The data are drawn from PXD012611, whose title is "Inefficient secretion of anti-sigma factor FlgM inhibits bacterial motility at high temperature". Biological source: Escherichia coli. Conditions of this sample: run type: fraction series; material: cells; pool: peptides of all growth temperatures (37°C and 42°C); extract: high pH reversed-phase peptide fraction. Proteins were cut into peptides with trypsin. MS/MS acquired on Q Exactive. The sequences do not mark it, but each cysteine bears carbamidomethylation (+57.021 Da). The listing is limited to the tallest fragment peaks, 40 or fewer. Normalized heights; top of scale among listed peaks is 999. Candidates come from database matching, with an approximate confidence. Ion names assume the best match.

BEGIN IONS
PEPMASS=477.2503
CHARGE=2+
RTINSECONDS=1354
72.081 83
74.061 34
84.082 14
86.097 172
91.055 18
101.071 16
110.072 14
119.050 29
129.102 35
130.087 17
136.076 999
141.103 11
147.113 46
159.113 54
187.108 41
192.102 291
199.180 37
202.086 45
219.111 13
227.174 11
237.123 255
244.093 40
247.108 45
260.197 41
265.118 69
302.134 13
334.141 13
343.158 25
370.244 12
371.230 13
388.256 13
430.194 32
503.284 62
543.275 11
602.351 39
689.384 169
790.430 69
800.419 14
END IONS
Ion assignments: 147.113 y1 | 260.197 y2 | 388.256 y3 | 503.284 y4 | 602.351 y5 | 689.384 y6 | 790.430 y7 | 265.118 b2 | 129.102 y1-H2O | 130.087 y1-NH3 | 370.244 y3-H2O | 371.230 y3-NH3 | 247.108 b2-H2O | 334.141 b3-H2O | 237.123 a2 | 159.113 internal-SV-CO | 187.108 internal-SV | 244.093 internal-DQ | 302.134 internal-SVD | 430.194 internal-SVDQ | 72.081 imm. V | 74.061 imm. T | 84.082 imm. K-NH3 | 86.097 imm. L/I | 101.071 imm. Q | 136.076 imm. Y
Leading candidate: YTSVDQLK
Chance of being right: 99%
Calculated monoisotopic mass: 952.4866 Da
Mass error: -0.5 ppm
Share of listed intensity explained: 82%
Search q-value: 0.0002
From protein: Putative ABC transporter arginine-binding protein 2 (artI, P30859)
Location: 118-125
Species: Escherichia coli
Measured neutral mass: 952.486 Da
Residues whose order the peaks leave open: none